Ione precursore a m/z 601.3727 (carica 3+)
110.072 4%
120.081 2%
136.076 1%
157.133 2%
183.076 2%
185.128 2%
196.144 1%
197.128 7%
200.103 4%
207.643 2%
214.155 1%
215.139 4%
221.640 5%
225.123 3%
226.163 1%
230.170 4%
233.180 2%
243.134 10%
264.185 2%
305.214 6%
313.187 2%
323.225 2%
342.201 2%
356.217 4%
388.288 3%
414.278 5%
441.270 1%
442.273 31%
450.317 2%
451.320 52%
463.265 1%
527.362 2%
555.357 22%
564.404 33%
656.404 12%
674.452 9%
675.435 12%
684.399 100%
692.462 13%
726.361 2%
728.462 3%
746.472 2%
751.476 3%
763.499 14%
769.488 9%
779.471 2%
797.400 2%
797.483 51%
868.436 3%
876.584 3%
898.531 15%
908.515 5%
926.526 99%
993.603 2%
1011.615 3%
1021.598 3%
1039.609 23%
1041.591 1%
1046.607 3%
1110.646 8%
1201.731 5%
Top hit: [+304.2071]-HLELELAQLK[+304.2071]
Match probability: 99%
Modified residues: a TMTpro tag on the N-terminus and a TMTpro tag on K10
Chemical formula: C70[13C]14H142N16[15N]4O22
Intensity explained: 91%
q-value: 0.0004
From protein: SUN domain-containing protein 1 isoform X1 (SUN1, A0A9F2R9I4)
Location: 605-614
Organism: Python bivittatus
Order not shown by the fragments: none
Peak labels:
110.072 4% imm. H
120.081 2% ?
136.076 1% ?
157.133 2% int LA-28
183.076 2% ?
185.128 2% int LA
196.144 1% ?
197.128 7% ?
200.103 4% int AQ
207.643 2% ?
214.155 1% ?
215.139 4% int LE-28
221.640 5% b1^2+
225.123 3% int LE-18
226.163 1% y1^2+
230.170 4% ?
233.180 2% ?
243.134 10% int LE
264.185 2% ?
305.214 6% intact tag
313.187 2% int LAQ
323.225 2% ?
342.201 2% ?
356.217 4% int LEL
388.288 3% ?
414.278 5% a1
441.270 1% ?
442.273 31% b1
450.317 2% ?
451.320 52% y1
463.265 1% ?
527.362 2% a2
555.357 22% b2
564.404 33% y2
656.404 12% a3
674.452 9% y3-18
675.435 12% y3-17
684.399 100% b3
692.462 13% y3
726.361 2% ?
728.462 3% ?
746.472 2% y4-17
751.476 3% ?
763.499 14% y4
769.488 9% a4
779.471 2% b4-18
797.400 2% ?
797.483 51% b4
868.436 3% ?
876.584 3% y5
898.531 15% a5
908.515 5% b5-18
926.526 99% b5
993.603 2% ?
1011.615 3% a6
1021.598 3% b6-18
1039.609 23% b6
1041.591 1% ?
1046.607 3% ?
1110.646 8% b7
1201.731 5% ?

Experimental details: Taxon: Python bivittatus. Sample conditions: material: heart ventricle tissue; mixed: pooled feeding timepoints (TMT multiplex). Cleavage enzyme: trypsin. The instrument was Q Exactive HF-X. Where isotope peaks gave a fragment's charge, it was converted to its singly charged m/z.